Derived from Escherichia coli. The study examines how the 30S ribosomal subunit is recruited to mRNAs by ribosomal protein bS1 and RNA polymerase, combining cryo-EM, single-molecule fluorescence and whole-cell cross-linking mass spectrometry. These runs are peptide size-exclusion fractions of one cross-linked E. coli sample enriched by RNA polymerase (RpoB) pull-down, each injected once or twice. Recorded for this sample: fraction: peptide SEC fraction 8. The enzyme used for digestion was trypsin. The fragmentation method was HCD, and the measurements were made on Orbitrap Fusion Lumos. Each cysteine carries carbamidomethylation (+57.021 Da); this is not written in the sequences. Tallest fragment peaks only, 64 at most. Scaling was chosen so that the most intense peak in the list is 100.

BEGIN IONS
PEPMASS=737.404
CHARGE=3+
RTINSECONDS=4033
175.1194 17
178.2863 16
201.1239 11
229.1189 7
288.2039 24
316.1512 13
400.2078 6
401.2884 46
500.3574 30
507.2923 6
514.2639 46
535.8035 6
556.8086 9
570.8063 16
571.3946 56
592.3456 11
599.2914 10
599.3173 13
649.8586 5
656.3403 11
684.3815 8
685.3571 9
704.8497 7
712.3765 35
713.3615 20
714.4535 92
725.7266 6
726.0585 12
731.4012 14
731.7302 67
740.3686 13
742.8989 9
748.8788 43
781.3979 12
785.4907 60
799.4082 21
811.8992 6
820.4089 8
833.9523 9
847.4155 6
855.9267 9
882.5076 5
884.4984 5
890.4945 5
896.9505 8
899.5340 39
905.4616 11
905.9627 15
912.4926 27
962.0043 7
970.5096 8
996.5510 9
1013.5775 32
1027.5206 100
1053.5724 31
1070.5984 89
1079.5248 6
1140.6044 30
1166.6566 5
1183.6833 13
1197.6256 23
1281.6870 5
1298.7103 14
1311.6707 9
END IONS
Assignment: VNRDNISLDLGNNAE(me)AVILR (very likely, 90%)
Elemental formula: C93H160N30O32
Theoretical neutral mass: 2209.1815 Da
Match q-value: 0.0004
Observed mass: 2209.190 Da
Residues whose order the peaks leave open: V1-N5
Ions assigned:
y1: 175.1194
y2: 288.2039
y3: 401.2884
y4: 500.3574
y5: 571.3946
y6: 714.4535
y7: 785.4907
y8: 899.5340
y9: 1013.5775
y9++: 507.2923
y10: 1070.5984
y10++: 535.8035
y11: 1183.6833
y11++: 592.3456
y12: 1298.7103
y12++: 649.8586
b5: 599.2914
b6: 712.3765
b7: 799.4082
b7++: 400.2078
b8: 912.4926
b9: 1027.5206
b9++: 514.2639
b10: 1140.6044
b10++: 570.8063
b11: 1197.6256
b11++: 599.3173
b12: 1311.6707
b12++: 656.3403
b13++: 713.3615
b14++: 748.8788
b15++: 820.4089
b16++: 855.9267
b17++: 905.4616
b18++: 962.0043
y8-NH3: 882.5076
y9-NH3: 996.5510
y10-NH3: 1053.5724
y11-NH3: 1166.6566
y12-NH3: 1281.6870
b7-H2O: 781.3979
b13-NH3++: 704.8497
b14-NH3++: 740.3686
b15-NH3++: 811.8992
b16-NH3++: 847.4155
b17-NH3++: 896.9505
a6: 684.3815
a8: 884.4984
precursor-H2O+++: 731.4012
precursor-NH3+++: 731.7302
internal IS: 201.1239
internal LD: 229.1189
internal SLD: 316.1512
b17++ isotope: 905.9627